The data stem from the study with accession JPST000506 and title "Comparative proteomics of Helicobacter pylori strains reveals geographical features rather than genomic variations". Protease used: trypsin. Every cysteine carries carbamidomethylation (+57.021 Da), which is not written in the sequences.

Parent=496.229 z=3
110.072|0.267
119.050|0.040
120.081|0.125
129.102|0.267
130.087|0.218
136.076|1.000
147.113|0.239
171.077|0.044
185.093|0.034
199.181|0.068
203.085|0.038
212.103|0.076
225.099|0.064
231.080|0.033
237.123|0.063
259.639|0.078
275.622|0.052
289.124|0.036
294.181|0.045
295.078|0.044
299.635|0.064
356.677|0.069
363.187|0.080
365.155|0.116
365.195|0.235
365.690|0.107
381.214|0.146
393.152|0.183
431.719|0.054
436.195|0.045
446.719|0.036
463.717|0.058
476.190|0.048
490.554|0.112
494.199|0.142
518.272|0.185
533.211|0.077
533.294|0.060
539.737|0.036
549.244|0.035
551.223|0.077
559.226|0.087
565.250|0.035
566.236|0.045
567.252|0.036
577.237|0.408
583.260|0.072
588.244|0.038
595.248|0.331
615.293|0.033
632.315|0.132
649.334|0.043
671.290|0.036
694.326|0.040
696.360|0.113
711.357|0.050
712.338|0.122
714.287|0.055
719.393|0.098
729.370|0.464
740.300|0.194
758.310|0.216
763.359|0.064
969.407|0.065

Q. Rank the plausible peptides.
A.
  [-17.0265]-QSGHTTYPNHSFK (99%)

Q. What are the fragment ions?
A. imm(H) 110.072, imm(F) 120.081, y1-H2O 129.102, y1-NH3 130.087, imm(Y) 136.076, y1 147.113, a2 171.077, int(PN) 212.103, int(HS) 225.099, y4^2 259.639, b6-H2O^2 289.124, y2 294.181, y6-NH3^2 356.677, a4 365.155, y3 381.214, b4 393.152, int(PNHS) 436.195, y7^2 446.719, b5-H2O 476.190, p-NH3^3 490.554, b5 494.199, y4 518.272, a6 567.252, b6-H2O 577.237, int(PNHSF) 583.260, b11-H2O^2 588.244, b6 595.248, y5-NH3 615.293, y5 632.315, y6-H2O 711.357, y6-NH3 712.338, y6 729.370, b7-H2O 740.300, b7 758.310, b9 969.407

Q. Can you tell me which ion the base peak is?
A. m/z 136.076 is identified as imm(Y), representing the immonium ion of tyrosine.

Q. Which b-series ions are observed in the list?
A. b4, b5, b6, b7 and b9.

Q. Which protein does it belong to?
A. L-glutamate gamma-semialdehyde dehydrogenase (F7218_02085, A0A7K1NZN3, Helicobacter pylori), residues 465 to 477 (not unique: other genes encoding it, 11).